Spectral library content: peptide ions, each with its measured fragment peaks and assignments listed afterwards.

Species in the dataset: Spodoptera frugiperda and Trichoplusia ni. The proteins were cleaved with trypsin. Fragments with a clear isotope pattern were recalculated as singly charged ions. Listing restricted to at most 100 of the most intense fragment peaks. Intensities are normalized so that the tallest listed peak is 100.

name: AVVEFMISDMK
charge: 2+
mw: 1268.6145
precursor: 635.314
peak_mz: [110.072,115.087,116.070,120.081,127.086,129.066,129.102,130.065,130.086,131.118,136.076,143.118,147.113,155.081,156.077,157.134,158.092,159.092,169.134,171.077,171.113,171.149,173.092,173.129,174.055,175.119,183.056,183.113,183.149,185.128,185.165,195.149,197.128,199.071,199.146,199.181,200.140,201.087,201.123,203.118,209.103,211.108,211.144,213.087,213.160,215.139,217.082,217.136,219.149,221.128,225.160,226.156,228.134,229.118,231.114,235.108,242.150,243.135,244.167,245.131,246.157,249.124,249.160,270.181,277.119,278.153,279.115,302.084,316.149,319.111,322.187,341.219,358.211,375.201,376.187,390.149,393.180,399.224,408.152,447.184,458.136,462.205,480.212,488.283,503.234,507.229,593.295,674.360,700.373,711.416,724.336,775.410,871.403,947.458,982.437,992.467,1000.448,1062.481,1099.516,1175.579]
rel_int: [23,4,3,51,6,3,25,4,13,3,38,100,26,14,3,6,5,9,7,3,76,5,2,8,4,28,5,7,6,4,7,3,6,3,4,3,4,3,34,3,4,3,7,3,3,9,4,8,4,4,7,4,14,33,3,3,6,3,3,9,11,7,8,13,16,40,10,5,6,17,4,4,5,5,20,6,11,3,8,5,7,5,34,9,3,4,21,6,3,3,22,6,36,6,6,4,20,8,17,3]
annotation: [null,null,null,"imm. F",null,null,"y1-18",null,"y1-17",null,null,"a2","y1",null,null,null,null,null,null,null,"b2","VV-28 internal",null,"IS-28 internal",null,null,null,"IS-18 internal",null,null,null,null,null,null,"VV internal",null,null,null,"IS internal",null,null,"VE-18 internal",null,null,null,null,null,"MI-28 internal",null,null,null,null,null,"VE internal",null,null,null,null,null,"MI internal",null,"EF-28 internal",null,"b3","EF internal","y2","FM internal",null,"ISD internal",null,null,null,null,null,"VEF internal",null,"y3","b4",null,null,null,"y4-18","y4",null,null,"VEFM internal","y5",null,null,null,"y6",null,"y7",null,"y8-18","b9","y8",null,"y9",null]
Assignment confidence: secure, 99%

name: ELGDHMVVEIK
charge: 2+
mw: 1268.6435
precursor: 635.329
peak_mz: [110.072,120.081,129.066,129.102,130.087,131.118,136.076,141.066,143.118,147.113,153.102,156.077,157.134,169.097,169.134,171.113,175.119,181.097,185.130,185.165,191.082,197.129,199.181,201.124,207.114,213.160,214.119,215.139,225.123,226.119,229.118,234.146,235.108,235.144,242.150,242.186,243.136,244.093,245.096,260.197,263.103,269.106,310.114,317.219,321.178,328.187,356.128,357.251,371.229,373.281,376.187,389.244,407.265,408.212,441.156,459.228,467.245,488.309,506.234,521.294,524.249,534.231,540.223,552.243,587.377,596.288,607.284,619.345,637.278,639.290,655.290,663.352,665.270,683.281,718.421,724.377,735.343,753.459,762.444,764.338,768.335,782.351,791.412,795.377,855.477,863.408,881.418,920.454,925.500,935.475,952.515,963.467,992.449,1008.533,1010.460,1027.527,1033.528,1105.598,1169.590,1251.644]
rel_int: [29,14,5,76,62,4,68,4,5,100,6,5,3,5,6,5,12,9,3,25,4,19,4,8,7,11,6,47,10,6,14,5,15,6,4,9,5,4,11,72,33,7,8,4,4,4,6,6,11,4,28,7,3,9,7,5,4,7,9,5,5,23,9,7,8,6,5,5,6,8,3,4,23,17,10,3,5,4,3,25,10,19,4,8,13,16,19,5,12,6,5,16,18,11,15,17,7,12,19,10]
annotation: ["imm. H",null,null,"y1-18","y1-17",null,null,null,"LG-28 internal","y1",null,null,null,null,null,"LG internal",null,null,null,null,null,null,null,"VE-28 internal",null,null,null,"a2","b2-18",null,"VE internal",null,null,null,null,"y2-18","b2",null,null,"y2",null,"HM internal","GDH internal",null,null,"VVE internal",null,null,"y3-18",null,null,"y3",null,null,"GDHM internal","MVVE internal","HMVV internal","y4",null,null,"a5","b5-18",null,"b5","y5",null,null,null,null,null,"a6",null,"b6-18","b6","y6",null,null,null,null,"b7-18",null,"b7",null,null,"y7","b8-18","b8",null,null,null,null,null,"b9-18",null,"b9","y9",null,null,null,null]
Assignment confidence: secure, 99%

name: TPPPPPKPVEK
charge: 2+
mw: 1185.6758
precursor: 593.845
peak_mz: [110.072,126.055,127.087,129.102,130.086,147.113,153.102,155.081,167.118,169.134,171.113,175.119,181.097,195.113,197.129,199.108,222.123,226.155,232.144,234.124,240.134,252.134,258.145,276.155,278.150,296.160,323.208,326.171,420.260,454.268,472.277,517.313,519.329,551.319,569.332,600.371,616.381,628.317,648.372,666.382,679.411,685.439,697.423,697.432,713.433,745.423,763.434,776.465,794.476,814.480,842.477,860.487,873.519,891.529,946.442,970.572,988.582,1085.635,1186.698]
rel_int: [3,25,4,12,5,8,5,7,8,2,86,1,4,18,2,39,1,7,1,3,2,3,5,5,10,11,14,2,8,2,19,4,3,1,1,2,2,3,5,7,2,1,17,3,4,4,6,8,91,1,5,8,7,86,2,5,100,10,1]
annotation: [null,null,null,"y1-18","y1-17","y1",null,null,"PP-28 internal","PV-28 internal","a2",null,"b2-18","PP internal","PV internal","b2",null,"PK internal",null,null,null,null,"y2-18","y2","b3-18","b3","PPK internal","PVE internal","PPPK internal","y4-18","y4","PPPPK internal","PPKPV internal","PKPVE internal",null,"y5","PPPKPV internal",null,"PPKPVE internal",null,"y6-18",null,"y6",null,null,null,null,"y7-18","y7",null,null,null,"y8-18","y8",null,"y9-18","y9","y10",null]
Assignment confidence: secure, 99%

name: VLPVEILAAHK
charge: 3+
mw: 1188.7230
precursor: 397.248
peak_mz: [110.072,112.087,116.071,120.081,126.055,129.102,130.050,130.065,130.086,136.076,138.066,141.102,143.117,144.065,147.113,156.077,157.134,158.092,166.061,166.086,169.134,175.087,175.119,179.087,181.109,183.056,183.149,185.131,185.165,187.144,189.087,190.087,192.077,197.129,199.181,201.124,206.133,209.104,211.145,213.160,213.626,215.139,217.098,219.149,223.155,227.115,227.176,229.118,233.165,234.124,235.108,243.134,248.149,251.150,263.103,266.161,280.140,284.172,298.148,304.161,310.213,319.140,326.171,337.202,355.209,365.229,393.221,408.235,409.242,411.258,417.246,426.247,437.227,439.256,478.315,480.287,494.188,498.289,506.311,521.319,524.334,530.330,539.331,552.338,589.339,607.356,617.344,623.379,635.347,640.363,652.414,653.434,679.336,752.428,763.445,781.456,849.480,862.516,880.525,977.578]
rel_int: [41,12,1,23,1,11,5,1,9,4,2,1,2,5,12,9,2,2,2,1,100,4,13,1,3,2,3,3,89,1,4,2,2,41,4,4,3,12,3,18,1,5,2,1,1,3,3,6,1,1,30,4,2,6,6,23,10,35,3,3,2,5,44,5,19,4,4,2,3,6,13,31,2,17,2,2,1,3,3,2,2,23,19,3,2,4,2,3,5,1,11,4,1,2,11,37,3,1,18,9]
annotation: ["imm. H",null,null,null,null,"y1-18",null,null,"y1-17",null,null,null,null,null,"y1",null,null,null,null,null,null,null,null,null,null,null,null,null,"a2",null,null,null,null,null,null,null,null,null,null,"b2","y4^2",null,null,null,null,null,null,null,null,null,null,null,null,null,null,"y2-18","AAH internal","y2",null,null,"b3",null,"PVE internal",null,"y3",null,null,"y4-18",null,null,null,"y4",null,"LPVE internal",null,"y9-18^2",null,null,null,null,null,null,"y5","PVEIL internal",null,null,null,"PVEILA internal",null,null,"y6",null,null,null,"y7-18","y7",null,"y8-18","y8","y9"]
Assignment confidence: secure, 99%

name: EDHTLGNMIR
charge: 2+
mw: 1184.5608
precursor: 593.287
peak_mz: [110.072,112.087,116.071,120.081,122.072,129.066,129.102,130.087,136.076,143.082,145.061,147.113,156.077,158.092,171.077,171.149,174.055,175.119,180.102,181.061,184.072,187.144,188.103,199.072,199.144,202.050,212.067,215.139,216.098,217.137,221.104,229.094,230.077,234.145,235.156,239.114,253.093,262.144,271.176,273.118,285.130,288.203,290.152,303.112,318.146,325.151,334.188,336.130,342.178,345.178,346.112,363.190,364.126,382.135,409.173,417.214,419.161,436.231,437.178,447.161,447.272,465.176,474.221,483.184,532.253,533.293,538.216,585.245,590.309,603.262,622.342,625.268,638.237,649.253,694.315,695.317,703.396,743.408,749.317,760.423,767.327,777.349,778.353,785.307,786.427,804.440,814.425,842.350,891.439,904.378,906.469,913.361,921.402,923.488,941.498,970.474,1121.524,1131.538,1149.553,1167.561]
rel_int: [100,5,3,26,6,22,22,10,17,4,4,16,13,8,7,35,11,49,3,5,7,4,6,5,10,4,7,4,4,3,3,12,3,8,7,11,12,12,7,5,4,5,5,6,5,4,11,13,3,6,4,3,25,16,6,6,4,8,4,10,3,15,5,5,4,4,5,3,43,6,4,3,5,3,4,8,46,3,4,4,6,4,11,5,6,54,9,4,6,5,5,5,5,29,11,4,4,10,14,6]
annotation: ["imm. H","imm. R-17",null,null,null,null,null,null,null,null,null,null,null,"y1-17",null,null,null,"y1",null,null,null,"TL-28 internal",null,null,null,null,null,"TL internal",null,null,"HT-18 internal",null,null,null,null,"HT internal","DH internal",null,"y2-17",null,null,"y2",null,"GNM internal","b6-18^2",null,null,null,null,null,null,null,"b3-18","b3",null,null,null,null,null,null,null,"b4-18",null,"b4",null,null,null,null,"y5",null,null,null,null,null,null,null,"y6",null,"b7-18",null,"b7",null,null,null,"y7-18","y7",null,null,null,null,null,null,null,"y8-18","y8",null,null,null,null,null]
Assignment confidence: secure, 99%